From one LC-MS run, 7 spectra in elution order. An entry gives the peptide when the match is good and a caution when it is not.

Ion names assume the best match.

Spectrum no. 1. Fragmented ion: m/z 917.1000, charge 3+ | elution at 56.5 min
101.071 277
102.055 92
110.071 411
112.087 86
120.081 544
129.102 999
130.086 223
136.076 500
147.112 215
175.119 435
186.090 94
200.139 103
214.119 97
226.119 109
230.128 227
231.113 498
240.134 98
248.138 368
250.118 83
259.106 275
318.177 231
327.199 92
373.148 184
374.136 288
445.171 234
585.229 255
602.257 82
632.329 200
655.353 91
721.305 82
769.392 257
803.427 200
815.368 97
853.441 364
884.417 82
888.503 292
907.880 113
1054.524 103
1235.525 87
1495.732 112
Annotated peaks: 101.071 (a1) | 102.055 (immonium E) | 110.071 (immonium H) | 120.081 (immonium F) | 129.102 (y1-H2O) | 130.086 (y1-NH3) | 136.076 (immonium Y) | 147.112 (y1) | 214.119 (int VN) | 226.119 (int QP) | 248.138 (a2) | 259.106 (b2-NH3) | 318.177 (y3) | 327.199 (int PTK) | 373.148 (b3-H2O) | 374.136 (b3-NH3) | 445.171 (b4-NH3) | 602.257 (b6-H2O) | 632.329 (y6) | 769.392 (y7) | 815.368 (b8-H2O) | 884.417 (y8) | 1054.524 (y10) | 1235.525 (b11-H2O) | 1495.732 (y14)
Assignment: QFDAGTVNYEQPTKDGIDHSNIGNK via the M+1 peak (highly likely, 90%)
Monoisotopic mass: 2747.2787 Da

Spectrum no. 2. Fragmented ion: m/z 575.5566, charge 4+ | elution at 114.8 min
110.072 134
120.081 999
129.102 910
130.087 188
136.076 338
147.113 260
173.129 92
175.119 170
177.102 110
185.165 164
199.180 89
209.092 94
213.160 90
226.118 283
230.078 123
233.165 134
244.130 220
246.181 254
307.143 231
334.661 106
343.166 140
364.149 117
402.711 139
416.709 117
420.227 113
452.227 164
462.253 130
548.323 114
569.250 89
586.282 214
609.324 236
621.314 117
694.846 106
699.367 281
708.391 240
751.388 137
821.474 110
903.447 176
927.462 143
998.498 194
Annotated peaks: 120.081 (immonium F) | 129.102 (y1-H2O) | 130.087 (y1-NH3) | 136.076 (immonium Y) | 147.113 (y1) | 185.165 (int LV-CO) | 213.160 (int LV) | 226.118 (b2-H2O) | 230.078 (int NN[Deamidated]) | 244.130 (b2) | 307.143 (y2) | 420.227 (y3) | 548.323 (y4) | 569.250 (b5-NH3) | 586.282 (b5) | 621.314 (y10^2) | 694.846 (y11^2) | 699.367 (b6) | 751.388 (y12^2) | 927.462 (y7) | 998.498 (y8)
Assignment: DKLNN[Deamidated]LVLFDKATYDKLC[Carbamidomethyl]K (about even, 60%); or DKLN[Deamidated]NLVLFDKATYDKLC[Carbamidomethyl]K (less likely, 35%)

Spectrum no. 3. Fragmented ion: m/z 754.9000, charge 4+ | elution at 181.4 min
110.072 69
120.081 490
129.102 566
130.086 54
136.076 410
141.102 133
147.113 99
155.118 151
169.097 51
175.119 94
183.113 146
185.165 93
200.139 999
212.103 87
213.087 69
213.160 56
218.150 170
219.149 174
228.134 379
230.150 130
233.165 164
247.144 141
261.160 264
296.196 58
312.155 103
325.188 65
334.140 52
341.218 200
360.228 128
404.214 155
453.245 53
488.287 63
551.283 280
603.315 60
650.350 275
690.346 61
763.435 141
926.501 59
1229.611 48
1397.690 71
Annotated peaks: 120.081 (immonium F) | 129.102 (y1-H2O) | 130.086 (y1-NH3) | 136.076 (immonium Y) | 141.102 (int PA-CO) | 147.113 (y1) | 169.097 (int PA) | 185.165 (int VI-CO) | 200.139 (a2) | 213.087 (int PD) | 213.160 (int VI) | 218.150 (y2) | 219.149 (int FV-CO) | 228.134 (b2) | 230.150 (int TK) | 233.165 (int LF-CO) | 247.144 (int FV) | 261.160 (int LF) | 312.155 (int PDV) | 334.140 (int FGE) | 341.218 (b3) | 360.228 (int LFV) | 404.214 (y4) | 488.287 (b4) | 551.283 (y5) | 603.315 (int PDVYK) | 650.350 (y6) | 690.346 (y13-H2O^2) | 763.435 (y7) | 926.501 (y8) | 1229.611 (y11) | 1397.690 (y13)
Assignment: NILFVITKPDVYKSPASDTYIVFGEAK via the M+1 peak (highly likely, 90%)
Monoisotopic mass: 3014.6005 Da

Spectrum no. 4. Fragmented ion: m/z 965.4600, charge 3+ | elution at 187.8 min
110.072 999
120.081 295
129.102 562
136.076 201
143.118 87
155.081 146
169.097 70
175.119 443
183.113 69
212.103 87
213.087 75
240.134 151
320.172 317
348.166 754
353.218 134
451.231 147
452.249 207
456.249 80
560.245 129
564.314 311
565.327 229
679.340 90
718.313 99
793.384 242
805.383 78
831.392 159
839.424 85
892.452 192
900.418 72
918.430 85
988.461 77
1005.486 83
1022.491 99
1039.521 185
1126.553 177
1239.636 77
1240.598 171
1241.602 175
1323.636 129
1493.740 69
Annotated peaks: 110.072 (immonium H) | 120.081 (immonium F) | 175.119 (y1) | 213.087 (int PD) | 348.166 (b3-NH3) | 451.231 (y3) | 560.245 (b5-NH3) | 564.314 (y4) | 679.340 (y5) | 718.313 (b7-NH3) | 793.384 (y6) | 831.392 (b8-NH3) | 892.452 (y7) | 918.430 (b9-NH3) | 1022.491 (b10) | 1039.521 (y8) | 1126.553 (y9) | 1240.598 (y10) | 1241.602 (y10 13C)
Assignment: QVHPDTGISSKAMGIMNSFVNDIFER via the M+1 peak (about even, 55%); or Q[Deamidated]VHPDTGISSKAMGIMNSFVNDIFER (less likely, 35%); or anything else (less likely, 10%)

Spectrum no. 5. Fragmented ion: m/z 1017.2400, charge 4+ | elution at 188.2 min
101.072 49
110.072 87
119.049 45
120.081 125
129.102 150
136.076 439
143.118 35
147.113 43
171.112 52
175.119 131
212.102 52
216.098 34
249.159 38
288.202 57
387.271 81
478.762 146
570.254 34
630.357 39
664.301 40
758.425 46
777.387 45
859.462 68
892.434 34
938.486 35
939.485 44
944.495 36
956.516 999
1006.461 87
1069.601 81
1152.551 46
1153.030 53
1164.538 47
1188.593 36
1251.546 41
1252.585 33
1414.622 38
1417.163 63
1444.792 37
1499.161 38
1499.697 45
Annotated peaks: 101.072 (immonium Q) | 136.076 (immonium Y) | 175.119 (y1) | 216.098 (int SQ) | 288.202 (y2) | 387.271 (y3) | 478.762 (y8^2) | 570.254 (int PTQQD) | 630.357 (y5) | 664.301 (b5) | 758.425 (y6) | 777.387 (b6) | 859.462 (y7) | 939.485 (y8-NH3) | 956.516 (y8) | 1006.461 (b8) | 1069.601 (y9) | 1164.538 (b10) | 1188.593 (y20^2) | 1251.546 (b11) | 1252.585 (b21^2) | 1414.622 (b12) | 1499.161 (b25^2)
Assignment: SREYQLNDSASYYLNDLDRISQSN[Deamidated]YIPTQQDVLR (about even, 40%); or SREYQLNDSASYYLNDLDRISQ[Deamidated]SNYIPTQQDVLR (less likely, 35%); or SREYQLNDSASYYLN[Deamidated]DLDRISQSNYIPTQQDVLR (less likely, 20%)

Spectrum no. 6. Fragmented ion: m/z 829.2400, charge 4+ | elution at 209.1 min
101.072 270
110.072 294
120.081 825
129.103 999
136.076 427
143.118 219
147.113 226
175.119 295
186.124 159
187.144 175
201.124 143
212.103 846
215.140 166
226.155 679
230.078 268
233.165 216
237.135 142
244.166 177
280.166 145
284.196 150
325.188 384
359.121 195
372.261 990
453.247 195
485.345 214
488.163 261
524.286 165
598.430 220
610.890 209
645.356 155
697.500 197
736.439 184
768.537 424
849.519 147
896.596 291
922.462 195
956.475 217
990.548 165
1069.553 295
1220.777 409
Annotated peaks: 101.072 (immonium Q) | 129.103 (y1-H2O) | 147.113 (y1) | 230.078 (b2) | 284.196 (int LLG) | 325.188 (int LPN) | 359.121 (b3) | 372.261 (y3) | 453.247 (int PNIQ) | 485.345 (y4) | 488.163 (b4) | 524.286 (int PNIQA) | 598.430 (y5) | 610.890 (y11^2) | 697.500 (y6) | 768.537 (y7) | 896.596 (y8) | 956.475 (b8) | 990.548 (b19^2) | 1069.553 (b9) | 1220.777 (y11)
Assignment: NDEELNKLLGKVTIAQGGVLPNIQAVLLPKK via the M+1 peak (highly likely, 90%)
Monoisotopic mass: 3311.9181 Da

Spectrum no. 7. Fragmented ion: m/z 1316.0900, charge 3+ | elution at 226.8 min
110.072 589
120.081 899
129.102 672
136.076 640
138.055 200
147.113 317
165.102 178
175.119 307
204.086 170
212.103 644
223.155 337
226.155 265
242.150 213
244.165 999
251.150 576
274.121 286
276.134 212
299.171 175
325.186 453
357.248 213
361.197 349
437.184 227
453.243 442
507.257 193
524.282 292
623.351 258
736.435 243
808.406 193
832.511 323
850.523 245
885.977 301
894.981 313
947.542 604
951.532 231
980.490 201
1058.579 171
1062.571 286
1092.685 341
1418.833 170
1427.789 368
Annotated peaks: 110.072 (immonium H) | 129.102 (y1-H2O) | 147.113 (y1) | 212.103 (int PN) | 223.155 (a2) | 226.155 (y2-H2O) | 242.150 (int LQ) | 244.165 (y2) | 251.150 (b2) | 299.171 (int QAV) | 325.186 (int LPN) | 357.248 (y3) | 361.197 (b3-H2O) | 453.243 (int PNIQ) | 524.282 (int PNIQA) | 623.351 (int PNIQAV) | 832.511 (b7) | 885.977 (b15-H2O^2) | 894.981 (b15^2) | 947.542 (b8) | 951.532 (b16^2) | 1062.571 (b9) | 1092.685 (y10) | 1427.789 (b27^2)
Assignment: HLQLAIRN[Deamidated]DEELNKLLGGVTIAQGGVLPNIQAVLLPK (highly likely, 90%)
Monoisotopic mass: 3945.2415 Da; Mass error: +1.7 ppm

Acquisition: The sample under study is from Homo sapiens. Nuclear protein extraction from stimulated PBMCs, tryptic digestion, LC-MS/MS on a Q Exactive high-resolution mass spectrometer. The sample: material: peripheral blood mononuclear cells; treatment: inflammatory stimulation; extract: nuclear proteins; method: Q Exactive LC-MS/MS. Enzyme: trypsin. Tandem mass spectra were obtained by HCD.